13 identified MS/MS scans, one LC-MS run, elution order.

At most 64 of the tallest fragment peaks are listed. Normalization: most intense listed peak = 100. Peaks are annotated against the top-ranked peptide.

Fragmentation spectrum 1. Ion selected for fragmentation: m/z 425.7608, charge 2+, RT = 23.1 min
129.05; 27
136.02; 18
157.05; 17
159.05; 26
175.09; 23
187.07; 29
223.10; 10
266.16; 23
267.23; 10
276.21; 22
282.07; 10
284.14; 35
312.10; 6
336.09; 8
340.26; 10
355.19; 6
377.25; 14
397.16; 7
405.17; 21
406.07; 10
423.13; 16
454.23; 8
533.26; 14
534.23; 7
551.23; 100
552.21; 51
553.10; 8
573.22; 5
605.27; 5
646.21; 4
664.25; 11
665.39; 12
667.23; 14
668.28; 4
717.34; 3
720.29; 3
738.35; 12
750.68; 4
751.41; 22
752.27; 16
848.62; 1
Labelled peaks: 551.23 [y5], 284.14 [y2], 187.07 [b2], 129.05 [y1-H2O], 159.05 [a2], 266.16 [y2-H2O], 276.21 [y5^2], 751.41 [y7], 533.26 [y5-H2O], 664.25 [y6], 282.07 [b3-H2O]
Best hit: VSLPGLHK
How sure: secure
Bonds covered: 4 of 7 | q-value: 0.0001

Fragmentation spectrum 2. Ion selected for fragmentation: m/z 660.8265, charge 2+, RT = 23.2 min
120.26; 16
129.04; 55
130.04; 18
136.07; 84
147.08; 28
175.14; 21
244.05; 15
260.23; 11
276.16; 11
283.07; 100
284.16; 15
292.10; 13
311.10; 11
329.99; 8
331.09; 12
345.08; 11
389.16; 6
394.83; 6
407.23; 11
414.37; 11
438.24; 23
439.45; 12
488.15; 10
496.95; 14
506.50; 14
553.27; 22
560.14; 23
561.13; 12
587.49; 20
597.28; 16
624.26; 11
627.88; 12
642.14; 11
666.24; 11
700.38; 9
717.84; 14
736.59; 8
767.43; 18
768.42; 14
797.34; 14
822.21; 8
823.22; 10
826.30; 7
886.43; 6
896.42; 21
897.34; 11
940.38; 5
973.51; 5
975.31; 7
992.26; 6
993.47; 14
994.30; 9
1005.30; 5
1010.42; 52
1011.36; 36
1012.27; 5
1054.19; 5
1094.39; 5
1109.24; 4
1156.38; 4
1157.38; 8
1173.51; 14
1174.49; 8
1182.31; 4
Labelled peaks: 283.07 [a2], 136.07 [imm(Y)], 129.04 [y1-H2O], 1010.42 [y8], 1011.36 [y8 iso1], 147.08 [y1], 438.24 [y3], 553.27 [y4], 896.42 [y7], 587.49 [y9^2], 767.43 [y6], 1173.51 [y9], 993.47 [y8-NH3], 311.10 [b2], 897.34 [y7 iso1], 407.23 [b3-H2O], 666.24 [y5], 994.30 [y8-NH3 iso1], 1157.38 [b9-NH3]
Best hit: FYNETIDYKK
How sure: secure
Bonds covered: 8 of 9 | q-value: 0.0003

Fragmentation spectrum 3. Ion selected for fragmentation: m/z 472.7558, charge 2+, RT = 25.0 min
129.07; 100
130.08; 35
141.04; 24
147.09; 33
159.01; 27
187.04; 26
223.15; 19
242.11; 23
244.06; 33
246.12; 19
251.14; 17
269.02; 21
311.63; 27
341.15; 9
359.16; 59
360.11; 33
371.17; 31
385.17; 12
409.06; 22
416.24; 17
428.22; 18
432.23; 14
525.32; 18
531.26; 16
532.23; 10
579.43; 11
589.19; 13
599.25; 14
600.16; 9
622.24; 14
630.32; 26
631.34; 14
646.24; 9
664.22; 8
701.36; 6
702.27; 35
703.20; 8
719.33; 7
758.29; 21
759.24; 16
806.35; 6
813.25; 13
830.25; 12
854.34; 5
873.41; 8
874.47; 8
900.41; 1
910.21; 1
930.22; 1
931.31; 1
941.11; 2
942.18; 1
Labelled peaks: 129.07 [y1-H2O], 359.16 [y3], 147.09 [y1], 244.06 [b3], 159.01 [a2], 187.04 [b2], 630.32 [y6], 758.29 [y8], 246.12 [y2], 416.24 [y4], 531.26 [y5], 631.34 [y6 iso1], 341.15 [y3-H2O], 873.41 [y9], 701.36 [y7]
Best hit: ADGAVDGIVK
How sure: secure
Bonds covered: 9 of 9 | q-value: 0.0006

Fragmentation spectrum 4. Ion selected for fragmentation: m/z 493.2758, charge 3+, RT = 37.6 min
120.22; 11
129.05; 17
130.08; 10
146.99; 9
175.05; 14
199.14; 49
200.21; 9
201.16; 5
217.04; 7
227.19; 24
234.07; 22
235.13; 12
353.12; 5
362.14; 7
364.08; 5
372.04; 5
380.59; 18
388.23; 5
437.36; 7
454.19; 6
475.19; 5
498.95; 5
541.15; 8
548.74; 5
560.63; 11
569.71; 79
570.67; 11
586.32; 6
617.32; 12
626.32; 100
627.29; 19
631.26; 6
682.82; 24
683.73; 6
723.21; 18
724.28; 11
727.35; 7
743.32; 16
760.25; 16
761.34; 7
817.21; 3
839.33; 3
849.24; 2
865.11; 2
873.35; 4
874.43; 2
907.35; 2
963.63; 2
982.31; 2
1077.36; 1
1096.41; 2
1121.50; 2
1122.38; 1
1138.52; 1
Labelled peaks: 626.32 [y12^2], 569.71 [y11^2], 199.14 [a2], 682.82 [y13^2], 227.19 [b2], 380.59 [y7^2], 760.25 [y7], 743.32 [y7-NH3], 175.05 [y1], 617.32 [y12-H2O^2], 120.22 [imm(F)], 560.63 [y11-H2O^2], 541.15 [y10^2], 761.34 [y7 iso1], 454.19 [y8^2], 388.23 [y3], 475.19 [y4], 1121.50 [y11-NH3], 907.35 [y8], 1122.38 [y11-NH3 iso1], 1138.52 [y11]
Best hit: ILIGSSFPTSSGRR
How sure: secure
Bonds covered: 9 of 13 | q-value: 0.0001

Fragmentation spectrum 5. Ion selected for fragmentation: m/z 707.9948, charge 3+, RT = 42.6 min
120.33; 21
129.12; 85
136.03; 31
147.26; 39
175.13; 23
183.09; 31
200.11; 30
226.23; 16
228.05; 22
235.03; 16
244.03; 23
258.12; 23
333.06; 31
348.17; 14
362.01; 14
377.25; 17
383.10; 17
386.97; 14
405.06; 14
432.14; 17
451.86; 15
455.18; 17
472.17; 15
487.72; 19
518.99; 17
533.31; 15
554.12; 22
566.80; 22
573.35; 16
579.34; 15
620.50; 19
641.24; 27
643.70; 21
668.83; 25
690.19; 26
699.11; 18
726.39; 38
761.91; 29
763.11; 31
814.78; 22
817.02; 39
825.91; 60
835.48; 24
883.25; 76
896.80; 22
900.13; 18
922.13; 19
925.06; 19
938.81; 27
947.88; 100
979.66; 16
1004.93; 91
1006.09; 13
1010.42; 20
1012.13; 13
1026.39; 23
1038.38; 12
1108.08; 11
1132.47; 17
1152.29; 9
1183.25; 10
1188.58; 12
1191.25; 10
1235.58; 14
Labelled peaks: 947.88 [y17^2], 1004.93 [y18^2], 129.12 [y1-H2O], 883.25 [y16^2], 825.91 [y15^2], 147.26 [y1], 817.02 [y15-H2O^2], 726.39 [y13^2], 333.06 [y3], 136.03 [imm(Y)], 200.11 [a2], 761.91 [y14^2], 668.83 [y12^2], 258.12 [y2-H2O], 228.05 [b2], 554.12 [y10^2], 900.13 [b8], 455.18 [b4-NH3], 518.99 [y9^2], 533.31 [y5], 472.17 [b4]
Best hit: INEDQADNDARALYEAGEK
How sure: secure
Bonds covered: 13 of 18 | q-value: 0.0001

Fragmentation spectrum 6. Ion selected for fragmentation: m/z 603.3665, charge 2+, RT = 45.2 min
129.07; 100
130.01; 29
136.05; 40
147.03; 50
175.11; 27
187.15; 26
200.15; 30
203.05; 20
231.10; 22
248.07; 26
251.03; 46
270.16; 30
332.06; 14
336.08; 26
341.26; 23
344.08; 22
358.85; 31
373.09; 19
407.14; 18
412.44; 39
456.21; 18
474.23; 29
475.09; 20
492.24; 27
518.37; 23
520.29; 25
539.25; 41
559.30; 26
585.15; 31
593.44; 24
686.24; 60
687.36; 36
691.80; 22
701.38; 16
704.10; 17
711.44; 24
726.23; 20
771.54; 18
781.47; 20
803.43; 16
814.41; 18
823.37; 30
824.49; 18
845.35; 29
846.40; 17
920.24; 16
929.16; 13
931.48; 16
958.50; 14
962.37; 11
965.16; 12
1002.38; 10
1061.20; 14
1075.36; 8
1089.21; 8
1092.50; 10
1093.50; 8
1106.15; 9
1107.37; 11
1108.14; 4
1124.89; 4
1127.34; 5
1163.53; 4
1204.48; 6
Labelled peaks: 129.07 [y1-H2O], 686.24 [y6], 147.03 [y1], 412.44 [y7^2], 270.16 [b3], 823.37 [y7], 845.35 [b8], 474.23 [y4], 492.24 [a5], 248.07 [y2], 520.29 [b5], 518.37 [y9^2], 231.10 [y2-NH3], 344.08 [y3-NH3 or y6^2], 824.49 [y7 iso1], 456.21 [y4-H2O], 846.40 [b8 iso1], 958.50 [b9], 1092.50 [y10], 1093.50 [y10 iso1]
Best hit: LGVLHPDIITK
How sure: secure
Bonds covered: 9 of 10 | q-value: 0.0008

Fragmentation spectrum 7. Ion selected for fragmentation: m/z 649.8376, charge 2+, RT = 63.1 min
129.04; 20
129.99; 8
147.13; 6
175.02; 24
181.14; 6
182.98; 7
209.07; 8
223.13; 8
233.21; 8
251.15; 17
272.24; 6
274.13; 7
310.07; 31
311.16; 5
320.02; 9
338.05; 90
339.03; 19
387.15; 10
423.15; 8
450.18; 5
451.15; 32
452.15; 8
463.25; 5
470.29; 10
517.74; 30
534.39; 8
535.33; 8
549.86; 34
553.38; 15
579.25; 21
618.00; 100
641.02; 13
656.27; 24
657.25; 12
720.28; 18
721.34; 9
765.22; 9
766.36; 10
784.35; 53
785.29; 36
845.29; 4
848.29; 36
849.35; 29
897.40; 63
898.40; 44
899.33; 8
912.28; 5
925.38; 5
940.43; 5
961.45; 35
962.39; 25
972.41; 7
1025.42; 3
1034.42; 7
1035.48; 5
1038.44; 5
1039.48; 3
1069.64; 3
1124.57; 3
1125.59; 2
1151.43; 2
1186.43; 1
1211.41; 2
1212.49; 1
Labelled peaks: 338.05 [b3], 848.29 [y6], 961.45 [y7], 549.86 [y8^2], 451.15 [b4], 310.07 [a3], 962.39 [y7 iso1], 175.02 [y1], 579.25 [b5], 720.28 [y5], 641.02 [precursor-H2O^2], 387.15 [y3], 765.22 [b6], 320.02 [b3-H2O], 721.34 [y5 iso1], 452.15 [b4 iso1], 534.39 [y4], 423.15 [a4], 129.99 [b1], 182.98 [b2-H2O], 274.13 [y2], 912.28 [b7], 1025.42 [b8], 1124.57 [b9], 1125.59 [b9 iso1]
Best hit: [Acetyl]-SAHLQWM[Oxidation]IVR
How sure: secure
Bonds covered: 9 of 9 | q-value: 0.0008

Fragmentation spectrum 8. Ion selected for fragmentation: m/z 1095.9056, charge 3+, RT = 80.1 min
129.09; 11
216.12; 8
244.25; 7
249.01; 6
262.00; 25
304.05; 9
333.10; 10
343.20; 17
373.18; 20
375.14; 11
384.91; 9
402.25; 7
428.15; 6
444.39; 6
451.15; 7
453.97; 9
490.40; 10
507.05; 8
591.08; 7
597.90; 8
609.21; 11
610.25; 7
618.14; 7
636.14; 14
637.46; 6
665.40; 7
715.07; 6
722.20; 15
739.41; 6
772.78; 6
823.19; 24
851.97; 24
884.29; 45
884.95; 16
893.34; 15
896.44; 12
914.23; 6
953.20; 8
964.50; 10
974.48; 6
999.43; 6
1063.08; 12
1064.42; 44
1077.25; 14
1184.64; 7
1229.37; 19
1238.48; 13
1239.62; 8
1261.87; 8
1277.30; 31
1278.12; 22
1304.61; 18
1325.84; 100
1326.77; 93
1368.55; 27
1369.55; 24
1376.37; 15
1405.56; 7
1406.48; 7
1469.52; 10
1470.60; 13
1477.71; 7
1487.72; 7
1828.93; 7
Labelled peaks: 1325.84 [y27^2], 884.29 [y27^3], 1064.42 [b22-H2O^2], 1277.30 [y26^2], 1368.55 [b14-H2O], 262.00 [b2], 851.97 [y26^3], 343.20 [y3], 1376.37 [y28^2], 636.14 [b6], 1238.48 [y12], 129.09 [y1-H2O], 333.10 [b3], 1239.62 [y12 iso1], 507.05 [a5], 1828.93 [y18], 402.25 [b4-H2O], 1184.64 [a12], 618.14 [b6-H2O], 1477.71 [y30^2], 715.07 [b7-H2O]
Best hit: FNASDTPPPATISSAAALSFTPTSKPNATVPVK
How sure: probable
Bonds covered: 8 of 32 | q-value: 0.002

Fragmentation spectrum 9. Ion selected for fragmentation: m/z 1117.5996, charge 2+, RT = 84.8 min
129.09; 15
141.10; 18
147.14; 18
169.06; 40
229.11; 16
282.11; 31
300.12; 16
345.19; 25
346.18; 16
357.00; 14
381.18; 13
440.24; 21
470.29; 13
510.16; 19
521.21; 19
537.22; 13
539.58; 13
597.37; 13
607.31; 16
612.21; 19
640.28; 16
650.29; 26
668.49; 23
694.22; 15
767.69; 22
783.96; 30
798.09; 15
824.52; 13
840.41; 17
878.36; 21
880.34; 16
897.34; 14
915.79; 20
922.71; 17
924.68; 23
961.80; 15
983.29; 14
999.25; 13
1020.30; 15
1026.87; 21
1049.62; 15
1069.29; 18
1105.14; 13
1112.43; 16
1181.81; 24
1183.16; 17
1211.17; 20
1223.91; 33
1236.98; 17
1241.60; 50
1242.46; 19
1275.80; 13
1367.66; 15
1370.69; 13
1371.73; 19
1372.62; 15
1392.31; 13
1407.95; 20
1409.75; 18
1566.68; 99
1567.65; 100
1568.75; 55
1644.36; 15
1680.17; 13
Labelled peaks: 1567.65 [y15 iso1], 1566.68 [y15], 1241.60 [y12], 783.96 [y15^2], 650.29 [b7-H2O], 345.19 [y3], 924.68 [y18^2], 668.49 [b7], 1242.46 [y12 iso1], 147.14 [y1], 840.41 [y16^2], 229.11 [b2], 640.28 [a7], 129.09 [y1-H2O], 1370.69 [y13], 537.22 [b6-H2O]
Best hit: VESAPALPVEPIENVSASVPTK
How sure: probable
Bonds covered: 8 of 21 | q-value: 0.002

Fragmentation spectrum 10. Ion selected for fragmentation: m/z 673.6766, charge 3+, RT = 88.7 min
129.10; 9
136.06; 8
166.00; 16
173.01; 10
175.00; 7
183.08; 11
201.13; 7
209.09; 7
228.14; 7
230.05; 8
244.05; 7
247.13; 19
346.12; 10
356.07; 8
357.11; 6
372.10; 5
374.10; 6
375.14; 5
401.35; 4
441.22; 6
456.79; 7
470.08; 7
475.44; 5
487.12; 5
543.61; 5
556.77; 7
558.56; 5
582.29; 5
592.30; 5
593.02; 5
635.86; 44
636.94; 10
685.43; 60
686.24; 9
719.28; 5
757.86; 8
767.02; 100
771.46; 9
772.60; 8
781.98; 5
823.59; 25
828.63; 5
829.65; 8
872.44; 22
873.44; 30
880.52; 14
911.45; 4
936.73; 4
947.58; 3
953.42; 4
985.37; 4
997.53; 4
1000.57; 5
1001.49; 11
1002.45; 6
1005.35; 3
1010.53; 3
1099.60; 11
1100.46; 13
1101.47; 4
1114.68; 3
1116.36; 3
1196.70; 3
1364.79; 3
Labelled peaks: 767.02 [y13^2], 685.43 [y12^2], 635.86 [y11^2], 823.59 [y14^2], 880.52 [y15^2], 173.01 [b2], 346.12 [a4], 757.86 [y13-H2O^2], 356.07 [b4-H2O], 136.06 [imm(Y)], 556.77 [y9^2], 201.13 [y3^2], 456.79 [y7^2], 175.00 [y1], 374.10 [b4], 487.12 [b5], 592.30 [y10^2], 401.35 [y3]
Best hit: DGSNLYVSAAEELIRPER
How sure: secure
Bonds covered: 11 of 17 | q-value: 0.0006

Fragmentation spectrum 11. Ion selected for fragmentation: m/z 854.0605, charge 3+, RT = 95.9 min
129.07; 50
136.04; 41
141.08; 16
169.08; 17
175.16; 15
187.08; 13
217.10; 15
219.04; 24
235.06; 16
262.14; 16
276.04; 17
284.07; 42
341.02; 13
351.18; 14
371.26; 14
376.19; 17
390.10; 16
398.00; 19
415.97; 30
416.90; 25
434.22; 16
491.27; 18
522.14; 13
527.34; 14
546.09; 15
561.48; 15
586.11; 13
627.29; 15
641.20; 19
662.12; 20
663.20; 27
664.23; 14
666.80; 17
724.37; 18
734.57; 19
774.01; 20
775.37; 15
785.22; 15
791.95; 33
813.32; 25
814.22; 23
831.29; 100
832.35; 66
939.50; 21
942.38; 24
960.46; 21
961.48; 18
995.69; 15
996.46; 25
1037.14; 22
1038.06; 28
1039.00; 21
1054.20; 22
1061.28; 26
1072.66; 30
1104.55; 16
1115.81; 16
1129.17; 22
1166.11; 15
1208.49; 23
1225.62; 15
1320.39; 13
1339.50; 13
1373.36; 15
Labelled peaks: 831.29 [y9], 832.35 [y9 iso1], 129.07 [y1-H2O], 136.04 [imm(Y)], 791.95 [b15-H2O^2], 663.20 [y7], 1061.28 [y11], 813.32 [y9-H2O], 942.38 [y10-H2O], 939.50 [b9], 960.46 [y10], 662.12 [b7-NH3], 491.27 [y5 or b5], 376.19 [y4], 235.06 [b2], 434.22 [b4], 664.23 [y7 iso1], 187.08 [y2-NH3], 1339.50 [y13]
Best hit: FSAQGMGIFNPADYTEPAATDATGK
How sure: secure
Bonds covered: 9 of 24 | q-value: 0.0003

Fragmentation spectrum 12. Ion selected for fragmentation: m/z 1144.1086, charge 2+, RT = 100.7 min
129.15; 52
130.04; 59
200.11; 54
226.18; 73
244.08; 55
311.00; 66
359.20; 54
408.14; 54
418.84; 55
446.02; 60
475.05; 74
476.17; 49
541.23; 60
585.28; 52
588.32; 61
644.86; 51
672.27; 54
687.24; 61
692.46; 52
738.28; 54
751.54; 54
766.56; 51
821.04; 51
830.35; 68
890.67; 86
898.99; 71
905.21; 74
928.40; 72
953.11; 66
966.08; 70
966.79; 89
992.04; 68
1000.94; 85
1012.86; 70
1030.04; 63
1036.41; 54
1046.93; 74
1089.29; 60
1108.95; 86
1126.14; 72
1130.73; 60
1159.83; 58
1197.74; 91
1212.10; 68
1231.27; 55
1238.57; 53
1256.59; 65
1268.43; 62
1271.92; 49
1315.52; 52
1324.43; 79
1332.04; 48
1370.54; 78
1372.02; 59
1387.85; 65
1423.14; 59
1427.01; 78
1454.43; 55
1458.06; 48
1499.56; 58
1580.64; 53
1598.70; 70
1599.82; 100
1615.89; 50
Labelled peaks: 1370.54 [y12], 475.05 [y4], 928.40 [y8], 1598.70 [y14], 1256.59 [y11], 588.32 [y5], 1499.56 [y13], 200.11 [a2], 585.28 [y10^2]
Best hit: QVFNSIVENSQLVLQIDNAR
How sure: probable
Bonds covered: 8 of 19 | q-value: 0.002

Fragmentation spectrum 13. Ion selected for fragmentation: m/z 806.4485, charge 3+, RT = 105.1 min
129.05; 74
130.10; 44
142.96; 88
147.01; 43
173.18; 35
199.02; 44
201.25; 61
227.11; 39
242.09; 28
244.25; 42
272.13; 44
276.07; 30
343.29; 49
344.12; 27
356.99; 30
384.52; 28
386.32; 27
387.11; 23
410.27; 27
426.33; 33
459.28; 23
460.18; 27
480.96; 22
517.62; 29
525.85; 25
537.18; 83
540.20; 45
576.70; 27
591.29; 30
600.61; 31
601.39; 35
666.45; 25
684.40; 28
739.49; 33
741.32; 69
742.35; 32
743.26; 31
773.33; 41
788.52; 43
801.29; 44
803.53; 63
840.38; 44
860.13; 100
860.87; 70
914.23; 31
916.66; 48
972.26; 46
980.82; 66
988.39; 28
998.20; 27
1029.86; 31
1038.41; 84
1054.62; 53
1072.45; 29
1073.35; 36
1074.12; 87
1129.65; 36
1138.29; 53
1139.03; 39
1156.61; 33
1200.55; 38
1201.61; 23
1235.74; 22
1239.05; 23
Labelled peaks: 860.13 [y14^2], 142.96 [b2], 1038.41 [y17^2], 129.05 [y1-H2O], 980.82 [y16^2], 803.53 [y13^2], 1138.29 [y19^2], 343.29 [b4], 916.66 [y15^2], 801.29 [b14^2], 272.13 [b3], 147.01 [y1], 1200.55 [y10], 276.07 [y2], 1072.45 [y9], 386.32 [y3-H2O], 1201.61 [y10 iso1]
Best hit: AAEADQIIEYLKQQVSLLKEK
How sure: secure
Bonds covered: 12 of 20 | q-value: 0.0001

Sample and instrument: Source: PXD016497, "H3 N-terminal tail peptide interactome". The sample was taken from Xenopus laevis. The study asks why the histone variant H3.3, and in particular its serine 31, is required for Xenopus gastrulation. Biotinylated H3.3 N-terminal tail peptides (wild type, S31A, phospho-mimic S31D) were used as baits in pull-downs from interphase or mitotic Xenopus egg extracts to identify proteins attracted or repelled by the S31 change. Proteins were subjected to digestion with trypsin. Peptides were fragmented with HCD and the spectra were recorded on Orbitrap Fusion. Low-resolution MS/MS; allow 0.5 m/z on fragment masses.